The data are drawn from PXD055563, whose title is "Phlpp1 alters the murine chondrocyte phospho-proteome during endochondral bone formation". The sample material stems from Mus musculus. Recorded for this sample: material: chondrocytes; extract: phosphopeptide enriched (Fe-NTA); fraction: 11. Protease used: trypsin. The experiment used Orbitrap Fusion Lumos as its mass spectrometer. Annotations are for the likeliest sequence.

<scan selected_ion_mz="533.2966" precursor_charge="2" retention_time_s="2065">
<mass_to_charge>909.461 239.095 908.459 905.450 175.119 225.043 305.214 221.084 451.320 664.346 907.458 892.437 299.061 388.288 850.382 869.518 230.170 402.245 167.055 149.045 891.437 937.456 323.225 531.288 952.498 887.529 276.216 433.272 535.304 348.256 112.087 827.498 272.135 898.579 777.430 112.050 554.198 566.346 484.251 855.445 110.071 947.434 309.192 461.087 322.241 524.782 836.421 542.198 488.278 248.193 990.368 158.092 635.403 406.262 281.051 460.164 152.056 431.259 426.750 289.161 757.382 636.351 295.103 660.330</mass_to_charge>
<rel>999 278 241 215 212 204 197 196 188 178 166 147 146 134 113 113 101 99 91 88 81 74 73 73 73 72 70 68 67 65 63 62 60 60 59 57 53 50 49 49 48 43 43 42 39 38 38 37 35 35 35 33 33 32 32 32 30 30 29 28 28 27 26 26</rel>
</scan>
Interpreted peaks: {"R-17 immonium": 112.087, "y1-17": 158.092, "y1": 175.119, "tag ion": 305.214, "b1": 406.262, "prec-17^2": 524.782, "y5": 531.288, "b2": 535.304, "b3": 636.351, "y6": 660.330}
Call: [TMTpro]-TETTPGR
Confidence: highly likely
Modified residues: a TMTpro tag on the N-terminus
Mass error: -0.0 ppm
Intensity explained: 12%
Bonds covered: 4 of 6
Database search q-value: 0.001
From protein: Uncharacterized protein (Gm10518, Q3V0X8)
Residues: 144-150
Organism: Mus musculus